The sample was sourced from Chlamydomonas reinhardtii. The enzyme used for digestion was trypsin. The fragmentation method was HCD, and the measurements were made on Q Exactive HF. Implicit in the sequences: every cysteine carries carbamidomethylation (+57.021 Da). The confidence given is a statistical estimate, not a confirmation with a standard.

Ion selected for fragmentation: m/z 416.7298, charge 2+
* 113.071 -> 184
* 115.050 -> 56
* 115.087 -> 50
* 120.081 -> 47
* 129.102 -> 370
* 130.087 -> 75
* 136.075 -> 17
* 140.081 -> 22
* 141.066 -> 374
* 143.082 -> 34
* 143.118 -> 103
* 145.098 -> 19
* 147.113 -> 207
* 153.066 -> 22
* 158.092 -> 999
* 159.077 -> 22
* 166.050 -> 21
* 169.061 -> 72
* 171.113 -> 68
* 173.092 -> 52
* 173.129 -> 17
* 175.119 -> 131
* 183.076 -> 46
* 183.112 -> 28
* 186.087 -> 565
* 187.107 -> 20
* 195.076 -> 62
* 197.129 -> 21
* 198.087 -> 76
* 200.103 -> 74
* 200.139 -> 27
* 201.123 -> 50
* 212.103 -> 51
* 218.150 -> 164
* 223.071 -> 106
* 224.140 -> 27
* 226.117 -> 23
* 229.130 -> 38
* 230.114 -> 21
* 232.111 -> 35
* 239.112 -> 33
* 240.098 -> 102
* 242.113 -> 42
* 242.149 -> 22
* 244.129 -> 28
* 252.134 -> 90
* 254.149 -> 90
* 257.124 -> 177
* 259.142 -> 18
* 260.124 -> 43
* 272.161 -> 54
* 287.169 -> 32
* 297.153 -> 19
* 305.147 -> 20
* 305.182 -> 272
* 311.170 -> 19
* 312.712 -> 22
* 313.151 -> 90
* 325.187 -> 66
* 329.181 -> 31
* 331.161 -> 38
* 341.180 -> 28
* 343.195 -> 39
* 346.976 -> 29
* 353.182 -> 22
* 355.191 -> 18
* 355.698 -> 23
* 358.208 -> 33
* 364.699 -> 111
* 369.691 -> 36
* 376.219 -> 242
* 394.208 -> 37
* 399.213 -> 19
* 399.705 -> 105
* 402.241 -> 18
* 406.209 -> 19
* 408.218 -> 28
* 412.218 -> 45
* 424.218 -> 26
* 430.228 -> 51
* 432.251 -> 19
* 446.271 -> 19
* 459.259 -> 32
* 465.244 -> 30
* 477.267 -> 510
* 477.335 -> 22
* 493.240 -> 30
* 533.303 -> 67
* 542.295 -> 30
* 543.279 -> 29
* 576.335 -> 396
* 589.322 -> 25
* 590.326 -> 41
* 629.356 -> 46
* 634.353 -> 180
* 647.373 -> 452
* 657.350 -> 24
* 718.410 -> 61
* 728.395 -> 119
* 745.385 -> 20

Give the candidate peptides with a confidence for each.
NAAVTASAK, probability 99%

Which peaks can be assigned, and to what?
158.092 -> a2; 186.087 -> b2; 477.267 -> y5; 647.373 -> y7; 576.335 -> y6; 141.066 -> internal-AS-H2O; 129.102 -> y1-H2O; 305.182 -> y3; 376.219 -> y4; 147.113 -> y1; 257.124 -> b3; 218.150 -> y2; 143.118 -> internal-AV-CO; 240.098 -> b3-NH3; 254.149 -> internal-AVT-H2O; 130.087 -> y1-NH3; 169.061 -> b2-NH3; 171.113 -> internal-AV; 718.410 -> y8; 272.161 -> internal-AVT; 173.092 -> internal-TA; 212.103 -> internal-ASA-H2O; 115.087 -> internal-AA-CO; 201.123 -> y2-NH3; 629.356 -> y7-H2O; 260.124 -> internal-TAS; 242.113 -> internal-TAS-H2O; 343.195 -> internal-AAVT; 229.130 -> a3; 331.161 -> internal-TASA; 143.082 -> internal-AA; 239.112 -> b3-H2O; 358.208 -> y4-H2O; 459.259 -> y5-H2O; 287.169 -> y3-H2O; 408.218 -> parent-NH3^2; 200.139 -> y2-H2O; 159.077 -> internal-AS; 242.149 -> internal-AAV; 230.114 -> internal-ASA; 145.098 -> internal-TA-CO

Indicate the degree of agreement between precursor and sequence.
0.0 ppm, based on a calculated m/z of 416.7298.

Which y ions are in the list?
y1, y2, y3, y4, y5, y6, y7 and y8.

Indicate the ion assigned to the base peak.
The identity of the m/z 158.092 peak is a2: the first 2 residues (NA), charge 1+, minus CO.